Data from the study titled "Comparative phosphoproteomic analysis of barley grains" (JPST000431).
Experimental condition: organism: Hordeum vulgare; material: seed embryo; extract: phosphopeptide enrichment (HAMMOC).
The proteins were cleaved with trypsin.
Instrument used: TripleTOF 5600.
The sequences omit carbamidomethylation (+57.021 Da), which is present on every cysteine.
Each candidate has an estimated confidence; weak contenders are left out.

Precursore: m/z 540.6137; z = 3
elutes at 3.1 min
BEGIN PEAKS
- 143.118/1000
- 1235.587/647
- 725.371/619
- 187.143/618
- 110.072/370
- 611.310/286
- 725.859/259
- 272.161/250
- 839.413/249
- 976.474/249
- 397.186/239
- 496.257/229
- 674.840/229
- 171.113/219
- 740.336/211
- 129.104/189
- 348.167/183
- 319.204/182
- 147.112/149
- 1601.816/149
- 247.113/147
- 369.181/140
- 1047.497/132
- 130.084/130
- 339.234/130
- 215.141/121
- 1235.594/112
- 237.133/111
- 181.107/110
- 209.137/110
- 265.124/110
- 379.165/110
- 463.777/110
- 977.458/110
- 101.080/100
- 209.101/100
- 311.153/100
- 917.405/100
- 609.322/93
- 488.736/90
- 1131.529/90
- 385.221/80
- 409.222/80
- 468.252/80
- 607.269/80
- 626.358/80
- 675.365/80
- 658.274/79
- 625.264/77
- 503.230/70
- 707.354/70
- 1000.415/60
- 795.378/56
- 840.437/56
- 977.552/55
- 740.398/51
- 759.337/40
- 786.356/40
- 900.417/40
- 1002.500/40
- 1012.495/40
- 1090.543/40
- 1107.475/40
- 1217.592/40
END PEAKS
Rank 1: GITISTAHVEYETAK
How sure: 0.99
Elemental formula: C71H114N18O25 | Precursor error: -0.6 ppm | Observed mass: 1618.819 Da | Residues whose order the peaks leave open: G1-I2, S5-T6, Y11-E12, T13-A14
Marked peaks:
BEGIN PEAKS
- 143.118/1000 "a2+"
- 1235.587/647 "y11+"
- 725.371/619 "y13++"
- 187.143/618 "int(IT-CO)"
- 110.072/370 "H immonium"
- 611.310/286 "y5+"
- 725.859/259 "unassigned"
- 272.161/250 "b3+"
- 839.413/249 "y7+"
- 976.474/249 "y8+"
- 397.186/239 "unassigned"
- 496.257/229 "b10-H2O++"
- 674.840/229 "y12++"
- 171.113/219 "b2+"
- 740.336/211 "y6+"
- 129.104/189 "y1-H2O+"
- 348.167/183 "unassigned"
- 319.204/182 "y3+"
- 147.112/149 "y1+"
- 1601.816/149 "unassigned"
- 247.113/147 "unassigned"
- 369.181/140 "unassigned"
- 1047.497/132 "y9+"
- 130.084/130 "y1-NH3+"
- 339.234/130 "unassigned"
- 215.141/121 "int(IT)"
- 1235.594/112 "unassigned"
- 237.133/111 "int(HV)"
- 181.107/110 "int(AH-CO)"
- 209.137/110 "int(HV-CO)"
- 265.124/110 "unassigned"
- 379.165/110 "unassigned"
- 463.777/110 "unassigned"
- 977.458/110 "unassigned"
- 101.080/100 "unassigned"
- 209.101/100 "int(AH)"
- 311.153/100 "unassigned"
- 917.405/100 "unassigned"
- 609.322/93 "unassigned"
- 488.736/90 "y8++"
- 1131.529/90 "y10-NH3+"
- 385.221/80 "unassigned"
- 409.222/80 "int(TAHV)"
- 468.252/80 "unassigned"
- 607.269/80 "unassigned"
- 626.358/80 "b7-H2O+"
- 675.365/80 "unassigned"
- 658.274/79 "unassigned"
- 625.264/77 "unassigned"
- 503.230/70 "unassigned"
- 707.354/70 "unassigned"
- 1000.415/60 "unassigned"
- 795.378/56 "unassigned"
- 840.437/56 "unassigned"
- 977.552/55 "unassigned"
- 740.398/51 "unassigned"
- 759.337/40 "unassigned"
- 786.356/40 "unassigned"
- 900.417/40 "unassigned"
- 1002.500/40 "unassigned"
- 1012.495/40 "unassigned"
- 1090.543/40 "unassigned"
- 1107.475/40 "unassigned"
- 1217.592/40 "y11-H2O+"
END PEAKS